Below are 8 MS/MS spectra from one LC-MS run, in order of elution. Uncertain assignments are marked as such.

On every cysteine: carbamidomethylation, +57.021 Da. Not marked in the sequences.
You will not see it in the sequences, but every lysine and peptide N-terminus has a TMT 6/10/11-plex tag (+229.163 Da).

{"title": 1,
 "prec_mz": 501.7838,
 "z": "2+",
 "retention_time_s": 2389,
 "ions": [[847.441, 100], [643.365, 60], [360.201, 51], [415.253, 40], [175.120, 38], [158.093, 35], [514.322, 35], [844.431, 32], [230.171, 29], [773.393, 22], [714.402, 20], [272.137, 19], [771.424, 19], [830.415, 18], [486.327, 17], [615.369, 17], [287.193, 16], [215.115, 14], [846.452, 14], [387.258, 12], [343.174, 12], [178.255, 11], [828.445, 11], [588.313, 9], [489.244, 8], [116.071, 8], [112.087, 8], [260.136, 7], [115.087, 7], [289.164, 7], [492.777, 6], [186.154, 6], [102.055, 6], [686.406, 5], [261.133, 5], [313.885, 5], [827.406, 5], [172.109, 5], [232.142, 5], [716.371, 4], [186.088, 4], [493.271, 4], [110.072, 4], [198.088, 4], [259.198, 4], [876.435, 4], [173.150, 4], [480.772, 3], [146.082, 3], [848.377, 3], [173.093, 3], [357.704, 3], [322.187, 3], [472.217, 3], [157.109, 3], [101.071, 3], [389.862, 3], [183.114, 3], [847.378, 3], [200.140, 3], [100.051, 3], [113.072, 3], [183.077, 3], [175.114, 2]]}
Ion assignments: 101.071 (immonium Q); 112.087 (immonium R-NH3); 157.109 (y1-H2O); 158.093 (y1-NH3); 175.120 (y1); 186.088 (internal AGG); 215.115 (y2-NH3); 230.171 (whole tag); 232.142 (y2); 259.198 (a1); 272.137 (y3-NH3); 287.193 (b1); 289.164 (y3); 343.174 (y4-NH3); 360.201 (y4); 387.258 (a2); 415.253 (b2); 472.217 (y5-NH3); 486.327 (a3); 489.244 (y5); 492.777 (prec-H2O^2); 493.271 (prec-NH3^2); 514.322 (b3); 588.313 (y6); 615.369 (a4); 643.365 (b4); 686.406 (a5); 714.402 (b5); 716.371 (y7); 771.424 (b6); 828.445 (b7)
Ranked matches: {"GQVQ[Deamidated]AGGR": "almost certain, 99%"}
Mods: deamidation on Q4
Theoretical neutral mass: 1001.5457 Da
Cleavages seen: 7 of 7
From protein: Succinate--CoA ligase (ADP-forming) (Dhaf_3089, B8G051)
Protein positions: 47-54
Species: Desulfitobacterium hafniense
Measured neutral mass: 1001.553 Da

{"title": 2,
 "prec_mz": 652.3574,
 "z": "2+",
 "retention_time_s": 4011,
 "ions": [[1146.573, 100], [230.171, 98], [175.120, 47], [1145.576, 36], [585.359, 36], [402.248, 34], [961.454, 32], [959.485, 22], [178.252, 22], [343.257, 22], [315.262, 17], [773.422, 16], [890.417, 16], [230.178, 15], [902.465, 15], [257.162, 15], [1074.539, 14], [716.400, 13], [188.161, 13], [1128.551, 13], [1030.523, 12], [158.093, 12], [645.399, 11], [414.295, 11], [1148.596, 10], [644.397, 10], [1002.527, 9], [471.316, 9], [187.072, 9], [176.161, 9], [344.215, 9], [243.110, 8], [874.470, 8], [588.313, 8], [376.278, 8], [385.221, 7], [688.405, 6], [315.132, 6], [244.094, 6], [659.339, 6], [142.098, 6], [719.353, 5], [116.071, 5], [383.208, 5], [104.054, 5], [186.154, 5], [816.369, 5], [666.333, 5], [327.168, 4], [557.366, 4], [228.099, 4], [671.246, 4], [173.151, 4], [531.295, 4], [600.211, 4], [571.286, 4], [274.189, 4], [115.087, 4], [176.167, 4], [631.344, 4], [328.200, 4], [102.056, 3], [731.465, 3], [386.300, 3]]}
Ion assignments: 102.056 (immonium E); 104.054 (immonium M); 158.093 (y1-NH3); 175.120 (y1); 187.072 (internal GE); 230.171 (whole tag); 243.110 (internal AGN); 244.094 (internal GEG); 257.162 (y2-NH3); 274.189 (y2); 315.132 (internal GEGA); 315.262 (a1); 328.200 (y3-NH3); 343.257 (b1); 385.221 (y4-NH3); 386.300 (a2); 402.248 (y4); 414.295 (b2); 471.316 (b3); 531.295 (y5); 557.366 (a4); 571.286 (y6-NH3); 585.359 (b4); 588.313 (y6); 688.405 (a5); 716.400 (b5); 719.353 (y7); 773.422 (b6); 816.369 (y8-NH3); 874.470 (a7); 890.417 (y9); 902.465 (b7); 959.485 (b8); 961.454 (y10); 1002.527 (a9); 1030.523 (b9)
Ranked matches: {"LAGNMGEGAVR": "almost certain, 99%"}
Mods: only the fixed ones
Theoretical neutral mass: 1302.6917 Da
Cleavages seen: 10 of 10
From protein: Dinitrogenase iron-molybdenum cofactor biosynthesis protein (Dhaf_0222, B8G0M1)
Protein positions: 65-75
Species: Desulfitobacterium hafniense
Measured neutral mass: 1302.700 Da

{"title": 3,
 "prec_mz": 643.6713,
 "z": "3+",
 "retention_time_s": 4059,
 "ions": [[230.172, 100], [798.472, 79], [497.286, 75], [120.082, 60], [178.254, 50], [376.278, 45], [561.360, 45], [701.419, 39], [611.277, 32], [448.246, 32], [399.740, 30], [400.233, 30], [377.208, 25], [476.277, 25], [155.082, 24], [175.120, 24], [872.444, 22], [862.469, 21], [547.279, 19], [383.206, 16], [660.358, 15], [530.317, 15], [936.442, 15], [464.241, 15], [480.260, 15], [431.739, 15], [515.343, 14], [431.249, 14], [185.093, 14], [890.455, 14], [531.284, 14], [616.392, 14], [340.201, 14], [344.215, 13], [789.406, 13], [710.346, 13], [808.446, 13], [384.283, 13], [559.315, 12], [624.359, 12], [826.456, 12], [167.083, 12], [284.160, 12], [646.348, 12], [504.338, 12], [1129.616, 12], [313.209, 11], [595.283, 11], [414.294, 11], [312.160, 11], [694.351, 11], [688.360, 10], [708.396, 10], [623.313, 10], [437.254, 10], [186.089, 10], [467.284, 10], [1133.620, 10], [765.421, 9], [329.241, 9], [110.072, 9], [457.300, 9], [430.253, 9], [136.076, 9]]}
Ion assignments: 230.172 (whole tag); 376.278 (y1); 399.740 (y6-CH4SO^2); 431.739 (y6^2); 504.338 (y2); 561.360 (y3); 623.313 (b3); 701.419 (y5-CH4SO); 708.396 (y4); 765.421 (y5); 798.472 (y6-CH4SO); 862.469 (y6); 936.442 (b6-H2O)
Ranked matches: {"M[Dioxidation]VMETTIPGM[Oxidation]GQK": "less likely, 25%", "MVM[Dioxidation]ETTIPGM[Oxidation]GQK": "less likely, 15%"}
Measured neutral mass: 1927.992 Da

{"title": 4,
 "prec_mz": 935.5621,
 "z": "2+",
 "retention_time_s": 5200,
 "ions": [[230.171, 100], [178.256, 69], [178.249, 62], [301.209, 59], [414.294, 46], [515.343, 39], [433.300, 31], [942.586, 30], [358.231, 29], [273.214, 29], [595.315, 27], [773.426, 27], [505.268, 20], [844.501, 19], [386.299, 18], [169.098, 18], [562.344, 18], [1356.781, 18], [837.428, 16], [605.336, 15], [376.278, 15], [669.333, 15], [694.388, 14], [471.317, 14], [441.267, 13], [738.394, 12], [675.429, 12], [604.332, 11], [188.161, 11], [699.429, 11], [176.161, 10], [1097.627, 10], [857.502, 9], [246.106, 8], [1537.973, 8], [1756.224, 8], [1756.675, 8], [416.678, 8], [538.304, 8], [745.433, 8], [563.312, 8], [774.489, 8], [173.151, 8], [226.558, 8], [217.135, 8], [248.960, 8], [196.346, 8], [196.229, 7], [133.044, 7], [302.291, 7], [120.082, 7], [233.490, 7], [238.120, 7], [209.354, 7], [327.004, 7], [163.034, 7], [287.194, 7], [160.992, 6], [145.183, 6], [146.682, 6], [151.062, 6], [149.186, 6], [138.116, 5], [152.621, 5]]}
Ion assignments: 230.171 (whole tag); 273.214 (a1); 301.209 (b1); 376.278 (y1); 386.299 (a2); 414.294 (b2); 433.300 (y2); 515.343 (b3); 562.344 (y3); 675.429 (y4); 699.429 (b5); 857.502 (b7); 942.586 (y7)
Ranked matches: {"ALTPSASAPAVIEGK": "almost certain, 99%"}
Mods: only the fixed ones
Theoretical neutral mass: 1869.0977 Da
Cleavages seen: 10 of 14
From protein: Extracellular ligand-binding receptor (Dhaf_4926, B8G0I4)
Protein positions: 137-151
Species: Desulfitobacterium hafniense
Measured neutral mass: 1869.110 Da

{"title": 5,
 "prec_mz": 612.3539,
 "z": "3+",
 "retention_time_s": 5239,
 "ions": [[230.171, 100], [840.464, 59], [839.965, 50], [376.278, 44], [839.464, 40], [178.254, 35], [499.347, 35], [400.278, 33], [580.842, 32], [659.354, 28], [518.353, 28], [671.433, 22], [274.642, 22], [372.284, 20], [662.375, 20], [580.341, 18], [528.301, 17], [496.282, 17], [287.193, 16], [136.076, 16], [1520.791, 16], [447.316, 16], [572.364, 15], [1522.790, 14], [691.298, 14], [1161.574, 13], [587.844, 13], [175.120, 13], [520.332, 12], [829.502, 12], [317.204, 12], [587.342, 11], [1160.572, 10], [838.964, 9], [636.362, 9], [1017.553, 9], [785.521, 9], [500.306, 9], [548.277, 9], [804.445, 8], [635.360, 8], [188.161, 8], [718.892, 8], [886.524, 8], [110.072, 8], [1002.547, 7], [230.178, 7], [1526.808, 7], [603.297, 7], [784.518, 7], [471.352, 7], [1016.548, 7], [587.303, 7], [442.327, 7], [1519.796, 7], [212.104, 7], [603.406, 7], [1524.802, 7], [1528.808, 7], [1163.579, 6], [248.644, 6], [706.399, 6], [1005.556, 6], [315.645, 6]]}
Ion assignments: 230.171 (whole tag); 287.193 (b1); 372.284 (a2); 376.278 (y1); 400.278 (b2); 471.352 (a3); 499.347 (b3)
Ranked matches: {"GLVGAIEAADAM[Dioxidation]VK": "less likely, 30%"}
Measured neutral mass: 1834.040 Da

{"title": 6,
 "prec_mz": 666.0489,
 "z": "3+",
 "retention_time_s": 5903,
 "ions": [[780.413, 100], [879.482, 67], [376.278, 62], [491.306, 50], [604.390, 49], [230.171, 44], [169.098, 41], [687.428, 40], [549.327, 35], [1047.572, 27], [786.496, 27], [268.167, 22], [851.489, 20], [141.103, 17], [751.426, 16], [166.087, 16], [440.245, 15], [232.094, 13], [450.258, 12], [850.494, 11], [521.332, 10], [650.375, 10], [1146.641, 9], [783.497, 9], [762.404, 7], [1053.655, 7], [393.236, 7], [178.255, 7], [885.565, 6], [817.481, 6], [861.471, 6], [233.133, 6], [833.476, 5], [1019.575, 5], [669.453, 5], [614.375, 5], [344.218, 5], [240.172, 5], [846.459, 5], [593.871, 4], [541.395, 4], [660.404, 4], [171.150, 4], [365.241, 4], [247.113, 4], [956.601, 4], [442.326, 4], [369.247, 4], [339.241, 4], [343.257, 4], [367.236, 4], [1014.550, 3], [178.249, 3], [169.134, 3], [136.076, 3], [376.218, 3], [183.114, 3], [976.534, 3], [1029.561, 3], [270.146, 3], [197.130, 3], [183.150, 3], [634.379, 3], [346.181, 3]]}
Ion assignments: no ion series assigned
Ranked matches: no confident match
Measured neutral mass: 1995.125 Da

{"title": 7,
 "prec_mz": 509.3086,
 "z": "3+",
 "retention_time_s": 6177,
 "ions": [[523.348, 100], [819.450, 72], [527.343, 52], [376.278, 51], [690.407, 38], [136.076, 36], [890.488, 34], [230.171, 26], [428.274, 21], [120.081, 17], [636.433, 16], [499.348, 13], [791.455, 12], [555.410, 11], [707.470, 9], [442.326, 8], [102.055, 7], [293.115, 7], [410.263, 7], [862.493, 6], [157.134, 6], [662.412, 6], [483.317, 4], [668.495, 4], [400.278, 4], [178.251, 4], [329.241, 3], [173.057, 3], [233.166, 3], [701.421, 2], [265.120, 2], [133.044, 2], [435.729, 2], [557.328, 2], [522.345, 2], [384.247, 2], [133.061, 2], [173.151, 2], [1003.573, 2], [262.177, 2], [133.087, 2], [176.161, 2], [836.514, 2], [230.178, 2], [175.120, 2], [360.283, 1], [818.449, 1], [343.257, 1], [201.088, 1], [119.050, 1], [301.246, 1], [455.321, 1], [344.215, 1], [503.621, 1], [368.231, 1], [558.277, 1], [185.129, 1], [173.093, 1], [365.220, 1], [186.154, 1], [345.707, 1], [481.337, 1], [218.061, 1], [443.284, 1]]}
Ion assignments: 102.055 (immonium E); 120.081 (immonium F); 136.076 (immonium Y); 157.134 (internal AI-CO); 173.093 (internal EA-CO); 185.129 (internal AI); 201.088 (internal EA); 230.171 (whole tag); 262.177 (y2^2); 265.120 (internal YE-CO); 293.115 (internal YE); 376.278 (y1); 400.278 (a2); 410.263 (b2-H2O); 428.274 (b2); 499.348 (a3); 523.348 (y2); 527.343 (b3); 636.433 (y3); 662.412 (a4); 690.407 (b4); 707.470 (y4); 791.455 (a5); 819.450 (b5); 836.514 (y5); 862.493 (a6); 890.488 (b6); 1003.573 (b7)
Ranked matches: {"PTVYEAIFK": "almost certain, 99%"}
Mods: only the fixed ones
Theoretical neutral mass: 1524.8958 Da
Cleavages seen: 7 of 8
From protein: L-lactate permease (Dhaf_3406, B8FPJ2)
Protein positions: 351-359
Species: Desulfitobacterium hafniense
Measured neutral mass: 1524.904 Da

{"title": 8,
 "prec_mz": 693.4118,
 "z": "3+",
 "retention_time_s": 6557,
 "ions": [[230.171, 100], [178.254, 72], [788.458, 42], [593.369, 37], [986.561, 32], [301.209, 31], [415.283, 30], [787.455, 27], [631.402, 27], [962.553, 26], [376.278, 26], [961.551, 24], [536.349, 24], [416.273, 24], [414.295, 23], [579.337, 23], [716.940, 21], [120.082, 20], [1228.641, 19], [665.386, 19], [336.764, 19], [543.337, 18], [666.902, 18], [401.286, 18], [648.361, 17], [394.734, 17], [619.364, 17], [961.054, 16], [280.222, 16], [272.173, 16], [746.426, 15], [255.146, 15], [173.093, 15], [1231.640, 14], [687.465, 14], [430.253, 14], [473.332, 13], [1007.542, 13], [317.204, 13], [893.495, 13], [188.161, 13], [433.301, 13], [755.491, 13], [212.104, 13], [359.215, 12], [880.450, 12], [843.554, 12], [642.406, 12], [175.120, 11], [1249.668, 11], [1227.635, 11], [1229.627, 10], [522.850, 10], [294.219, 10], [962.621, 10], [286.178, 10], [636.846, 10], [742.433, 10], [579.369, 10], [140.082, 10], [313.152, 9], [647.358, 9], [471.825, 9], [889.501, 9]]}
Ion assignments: 120.082 (immonium F); 175.120 (y1); 230.171 (whole tag); 255.146 (y2-NH3); 272.173 (y2); 294.219 (b1^2); 415.283 (b3^2); 471.825 (b4^2); 536.349 (b5^2); 593.369 (b6^2); 647.358 (y5); 666.902 (b7^2); 746.426 (y6); 893.495 (y7); 1007.542 (y8); 1249.668 (y10)
Ranked matches: {"KLELENFVVM[Dioxidation]IPR": "highly likely, 85%"}
Mods: dioxidation on M10
Theoretical neutral mass: 2077.2011 Da
Cleavages seen: 9 of 12
From protein: Transcriptional regulator, GntR family (Dhaf_0088, B8FY52)
Protein positions: 61-73
Species: Desulfitobacterium hafniense
Measured neutral mass: 2077.214 Da

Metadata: organism=Desulfitobacterium hafniense DCB-2. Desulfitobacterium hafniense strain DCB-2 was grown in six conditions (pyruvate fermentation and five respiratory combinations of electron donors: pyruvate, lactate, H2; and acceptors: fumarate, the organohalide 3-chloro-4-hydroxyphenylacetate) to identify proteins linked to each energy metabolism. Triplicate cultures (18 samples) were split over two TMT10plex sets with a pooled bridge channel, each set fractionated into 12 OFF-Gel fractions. Sample conditions: strain: DCB-2; material: cells; extract: OFF-Gel peptide fraction; fraction: 07. Digest: trypsin. Instrument: Orbitrap Fusion Lumos, HCD.